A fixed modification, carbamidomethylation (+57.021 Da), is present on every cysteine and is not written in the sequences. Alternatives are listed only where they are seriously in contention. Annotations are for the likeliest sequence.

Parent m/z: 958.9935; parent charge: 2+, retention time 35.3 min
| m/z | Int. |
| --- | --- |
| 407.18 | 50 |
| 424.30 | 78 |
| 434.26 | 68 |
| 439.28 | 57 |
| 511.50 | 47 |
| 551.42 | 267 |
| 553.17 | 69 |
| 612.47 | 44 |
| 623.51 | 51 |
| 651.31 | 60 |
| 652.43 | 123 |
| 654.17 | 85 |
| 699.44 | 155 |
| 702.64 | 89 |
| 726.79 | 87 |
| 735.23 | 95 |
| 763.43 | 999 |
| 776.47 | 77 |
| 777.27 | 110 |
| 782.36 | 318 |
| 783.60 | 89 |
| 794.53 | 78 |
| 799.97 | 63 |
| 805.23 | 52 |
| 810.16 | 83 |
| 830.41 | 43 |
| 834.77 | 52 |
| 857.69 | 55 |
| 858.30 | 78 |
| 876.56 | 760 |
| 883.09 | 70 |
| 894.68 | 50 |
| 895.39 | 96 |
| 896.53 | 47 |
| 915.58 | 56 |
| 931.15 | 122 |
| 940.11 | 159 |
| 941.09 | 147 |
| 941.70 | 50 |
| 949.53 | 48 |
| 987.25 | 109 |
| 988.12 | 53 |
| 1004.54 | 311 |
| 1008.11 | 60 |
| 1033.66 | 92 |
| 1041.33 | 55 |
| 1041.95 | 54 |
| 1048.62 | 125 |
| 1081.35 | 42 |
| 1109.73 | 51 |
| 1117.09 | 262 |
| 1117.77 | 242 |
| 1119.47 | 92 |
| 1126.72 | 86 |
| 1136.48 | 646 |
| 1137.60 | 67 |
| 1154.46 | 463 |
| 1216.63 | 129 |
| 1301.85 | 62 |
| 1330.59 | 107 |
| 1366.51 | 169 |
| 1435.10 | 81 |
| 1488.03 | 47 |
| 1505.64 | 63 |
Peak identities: 407.18: y(3) +LM[Oxidation]K; 551.42: y(5) +SG; 763.43: y(7) +PD; 876.56: y(8) +L; 1004.54: y(9) +Q; 1117.77: y(10) +L; 1216.63: y(11) +V; 1330.59: y(12) +N; 830.41: y(15)^2 +VET; 894.68: y(16)^2 +Q; 1154.46: b(10); 1366.51: b(12) +PD; 782.36: b(7)-H2O; 895.39: b(8)-H2O; 1136.48: b(10)-H2O; 1126.72: a(10)
Proposed peptides:
  EQVETNVLQLPDSGLM[Oxidation]K | 0.99
Chemical formula: C81H137N21O30S; Precursor mass error: +8.5 ppm; Intensity explained: 55%; Source protein: RNA-binding protein KhpB (khpB, A0A1F2PIQ6); Protein positions: 28-44; Stretches of unproven order: V3-T5, P11-D12, S13-G14, L15-K17

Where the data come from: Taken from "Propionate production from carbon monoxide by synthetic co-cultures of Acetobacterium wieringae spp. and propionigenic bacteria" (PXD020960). Species listed for the study: Acetobacterium wieringae and Anaerotignum neopropionicum DSM 3847. Sample conditions: strain: Acetobacterium wieringae strain JM + Anaerotignum neopropionicum DSM 3847; material: cell pellet; treatment: carbon monoxide with 20 mM acetate; medium: basal medium with 1 mM formate, 0.1 g/L yeast extract, 20 mM acetate, CO/N2/CO2 (50:30:20) headspace; time: day 15; extract: SDS lysate, in-gel trypsin digest; fraction: gel slice 3. enzyme=trypsin. The instrument was LTQ Orbitrap, and the fragmentation method was CID. Fragment tolerance: 0.5 m/z.